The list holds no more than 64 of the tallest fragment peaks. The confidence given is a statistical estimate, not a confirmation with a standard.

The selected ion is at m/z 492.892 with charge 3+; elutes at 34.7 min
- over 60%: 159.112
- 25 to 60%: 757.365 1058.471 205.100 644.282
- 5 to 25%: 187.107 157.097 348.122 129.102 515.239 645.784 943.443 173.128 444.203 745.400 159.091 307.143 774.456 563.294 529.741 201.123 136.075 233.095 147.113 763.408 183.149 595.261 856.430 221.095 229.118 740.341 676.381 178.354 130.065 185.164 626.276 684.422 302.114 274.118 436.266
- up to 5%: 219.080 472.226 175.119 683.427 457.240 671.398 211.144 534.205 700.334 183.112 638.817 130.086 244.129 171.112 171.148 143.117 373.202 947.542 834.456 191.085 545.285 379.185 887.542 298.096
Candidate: SVTMDWLEAHC[Carbamidomethyl]K
Probability: 99%
PTMs: carbamidomethylation on C11
Molecular formula: C63H97N17O20S2
Matched intensity: 70%
Backbone bonds with an ion: 10 of 11
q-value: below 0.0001
Precursor neutral mass: 1475.654 Da
Stretches of unproven order: S1-V2
Marked peaks: 147.11 y1, 307.14 y2, 444.20 y3, 515.24 y4, 644.28 y5, 757.37 y6, 379.19 y6++, 943.44 y7, 472.23 y7++, 1058.47 y8, 529.74 y8++, 595.26 y9++, 645.78 y10++, 187.11 b2, 129.10 y1-H2O, 130.09 y1-NH3, 626.28 y5-H2O, 740.34 y6-NH3, 159.11 a2, 173.13 internal VT-CO, 183.11 internal VT-H2O, 201.12 internal VT, 205.10 internal TM-CO, 233.10 internal TM, 274.12 internal DW-CO, 298.10 internal HC[Carbamidomethyl], 302.11 internal DW, 348.12 internal TMD, 534.21 internal TMDW, 159.09 imm. W

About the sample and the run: Origin (species): Arabidopsis thaliana. Recorded for this sample: material: whole seedlings; time: 11 days old. The protein sample was treated with trypsin for digestion. The fragmentation method was HCD, and the measurements were made on Orbitrap Fusion Lumos.